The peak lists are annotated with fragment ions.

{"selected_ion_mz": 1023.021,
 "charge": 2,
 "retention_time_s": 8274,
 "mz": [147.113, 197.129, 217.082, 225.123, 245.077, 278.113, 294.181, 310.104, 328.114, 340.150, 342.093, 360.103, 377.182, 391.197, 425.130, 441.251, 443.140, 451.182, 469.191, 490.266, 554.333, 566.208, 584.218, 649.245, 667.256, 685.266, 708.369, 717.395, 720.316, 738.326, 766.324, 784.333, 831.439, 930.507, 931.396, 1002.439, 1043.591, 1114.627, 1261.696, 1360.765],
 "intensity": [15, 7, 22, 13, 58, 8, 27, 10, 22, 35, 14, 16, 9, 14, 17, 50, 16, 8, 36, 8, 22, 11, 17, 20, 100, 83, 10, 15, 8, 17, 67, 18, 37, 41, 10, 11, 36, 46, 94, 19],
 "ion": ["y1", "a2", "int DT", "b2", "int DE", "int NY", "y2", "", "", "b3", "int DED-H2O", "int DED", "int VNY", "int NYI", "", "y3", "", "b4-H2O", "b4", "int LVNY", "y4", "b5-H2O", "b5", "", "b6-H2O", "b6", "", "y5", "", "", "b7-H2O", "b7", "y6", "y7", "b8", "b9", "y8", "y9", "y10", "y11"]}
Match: [-17.0265]-QLDEDTVFALVNYIFFK
Assignment confidence: secure, 99%
Chemical formula: C99H141N19O28; Calculated monoisotopic mass: 2044.0193 Da; Matched intensity: 89%; Observed mass: 2044.027 Da

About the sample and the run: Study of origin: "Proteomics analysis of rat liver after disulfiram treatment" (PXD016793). The material is from Rattus norvegicus. Sample conditions: strain: Sprague-Dawley; material: liver; treatment: disulfiram; dose: 100 mg/kg body weight; medium: standard diet; time: 12 weeks. Enzymatic digestion was performed using trypsin. Acquisition details: instrument Q Exactive, fragmentation HCD.